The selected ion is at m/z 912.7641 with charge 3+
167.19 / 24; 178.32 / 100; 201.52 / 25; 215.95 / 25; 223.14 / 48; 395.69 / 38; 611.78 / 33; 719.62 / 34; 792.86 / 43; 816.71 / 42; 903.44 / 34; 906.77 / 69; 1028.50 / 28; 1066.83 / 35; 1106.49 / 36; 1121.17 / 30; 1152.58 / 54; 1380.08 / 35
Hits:
#1 ALSPRPMQVGDSAFGPGYDETDGGRR	about even
Measured neutral mass: 2735.270 Da
Peaks accounted for:
- y4++, 223.14
- y7++, 395.69
- y11++, 611.78
- y15++, 792.86
- precursor-H2O+++, 906.77
- y21++, 1106.49
- b11, 1152.58

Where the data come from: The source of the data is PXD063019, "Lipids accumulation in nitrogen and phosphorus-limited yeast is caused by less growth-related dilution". Species listed for the study: Yarrowia lipolytica and Rhodotorula toruloides. Sample details: strain: IFO0880; material: cells; method: label-free data-dependent acquisition, Orbitrap Fusion Lumos. The proteins underwent trypsin digestion. Fragmentation used: HCD.